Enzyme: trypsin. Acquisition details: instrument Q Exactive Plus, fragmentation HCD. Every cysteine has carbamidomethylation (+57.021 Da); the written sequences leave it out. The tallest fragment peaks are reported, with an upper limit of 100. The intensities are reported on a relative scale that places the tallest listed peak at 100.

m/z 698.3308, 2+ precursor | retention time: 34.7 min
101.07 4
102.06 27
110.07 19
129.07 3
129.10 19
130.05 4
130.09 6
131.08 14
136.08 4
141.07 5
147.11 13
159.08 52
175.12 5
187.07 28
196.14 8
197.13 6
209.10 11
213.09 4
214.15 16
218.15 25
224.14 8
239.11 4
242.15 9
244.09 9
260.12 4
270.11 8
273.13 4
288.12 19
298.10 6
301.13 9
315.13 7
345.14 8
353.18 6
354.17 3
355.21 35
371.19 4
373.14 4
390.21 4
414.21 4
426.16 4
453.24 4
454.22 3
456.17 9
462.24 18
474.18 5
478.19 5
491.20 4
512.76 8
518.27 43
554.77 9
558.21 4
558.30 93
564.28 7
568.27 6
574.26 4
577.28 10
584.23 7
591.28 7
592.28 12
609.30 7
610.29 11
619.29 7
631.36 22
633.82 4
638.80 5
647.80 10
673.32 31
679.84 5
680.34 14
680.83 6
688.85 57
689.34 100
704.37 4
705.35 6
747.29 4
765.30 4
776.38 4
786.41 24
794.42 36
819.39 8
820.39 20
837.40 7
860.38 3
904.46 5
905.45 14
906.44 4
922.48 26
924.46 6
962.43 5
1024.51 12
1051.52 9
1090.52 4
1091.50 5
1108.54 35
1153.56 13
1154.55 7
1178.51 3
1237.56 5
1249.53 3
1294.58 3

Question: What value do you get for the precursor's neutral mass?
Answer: It is 1394.647 Da, since (m/z − 1.00728) × 2 gives that value.

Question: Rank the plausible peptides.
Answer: TGEGEQYIYHAK, probability 99%

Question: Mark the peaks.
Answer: {"147.11": "y1", "218.15": "y2", "355.21": "y3", "518.27": "y4", "631.36": "y5", "794.42": "y6", "922.48": "y7", "1051.52": "y8", "1108.54": "y9", "554.77": "y9^2", "619.29": "y10^2", "647.80": "y11^2", "159.08": "b2", "288.12": "b3", "345.14": "b4", "474.18": "b5", "765.30": "b7", "1178.51": "b10", "129.10": "y1-H2O", "130.09": "y1-NH3", "905.45": "y7-NH3", "1090.52": "y9-H2O", "1091.50": "y9-NH3", "610.29": "y10-H2O^2", "638.80": "y11-H2O^2", "141.07": "b2-H2O", "270.11": "b3-H2O", "456.17": "b5-H2O", "584.23": "b6-H2O", "747.29": "b7-H2O", "860.38": "b8-H2O", "131.08": "a2", "260.12": "a3", "244.09": "internal GEG", "315.13": "internal GEQ", "373.14": "internal GEGE", "414.21": "internal IYH", "478.19": "internal GEQY", "568.27": "internal QYIY", "101.07": "Imm-Q", "102.06": "Imm-E", "110.07": "Imm-H", "136.08": "Imm-Y"}

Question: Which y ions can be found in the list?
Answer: y1, y2, y3, y4, y5, y6, y7, y8, y9, y10 and y11.

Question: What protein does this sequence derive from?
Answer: NADH dehydrogenase [ubiquinone] 1 alpha subcomplex subunit 12 (AXG93_4094s1000, A0A176VW72), residues 124 to 135.